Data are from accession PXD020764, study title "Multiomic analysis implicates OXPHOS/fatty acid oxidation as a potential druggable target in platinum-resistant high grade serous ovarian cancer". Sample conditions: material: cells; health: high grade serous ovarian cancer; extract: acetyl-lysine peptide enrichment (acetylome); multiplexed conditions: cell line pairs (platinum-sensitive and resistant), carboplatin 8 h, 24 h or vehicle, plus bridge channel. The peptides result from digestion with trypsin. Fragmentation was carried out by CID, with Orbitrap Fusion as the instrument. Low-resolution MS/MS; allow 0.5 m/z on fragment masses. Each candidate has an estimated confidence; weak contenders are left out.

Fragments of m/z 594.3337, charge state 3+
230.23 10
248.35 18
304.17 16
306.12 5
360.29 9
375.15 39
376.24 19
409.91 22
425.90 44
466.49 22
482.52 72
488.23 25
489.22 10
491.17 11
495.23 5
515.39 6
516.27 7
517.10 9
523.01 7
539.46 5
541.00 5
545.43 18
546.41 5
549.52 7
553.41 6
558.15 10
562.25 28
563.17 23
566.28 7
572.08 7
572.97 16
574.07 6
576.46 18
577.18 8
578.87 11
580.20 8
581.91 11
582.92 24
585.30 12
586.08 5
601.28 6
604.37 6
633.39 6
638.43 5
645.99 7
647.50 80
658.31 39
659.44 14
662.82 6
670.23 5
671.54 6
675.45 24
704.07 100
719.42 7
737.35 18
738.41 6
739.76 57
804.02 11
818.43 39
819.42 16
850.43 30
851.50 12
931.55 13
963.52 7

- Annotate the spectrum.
  304.17,y2
375.15,y3
409.91,y7++
425.90,b5++
466.49,y8++
482.52,b6++
488.23,y4
489.22,y4 13C
562.25,b7++
581.91,b8-H2O++
601.28,y5
638.43,b9-H2O++
647.50,b9++
658.31,y6
659.44,y6 13C
704.07,b10++
719.42,b4-H2O
737.35,b4
738.41,b4 13C
739.76,b11++
804.02,b12++
818.43,y7
819.42,y7 13C
850.43,b5
851.50,b5 13C
931.55,y8
963.52,b6

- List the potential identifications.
  (+229.16)-SYSK(+42.01)LLC(+57.02)GLLAER, probability 99%

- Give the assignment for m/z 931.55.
  The peak at m/z 931.55 is assigned to y8, which represents the last 8 residues (LCGLLAER), charge 1+.

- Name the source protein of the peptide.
  Macrophage migration inhibitory factor (MIF, P14174), residues 75 to 87.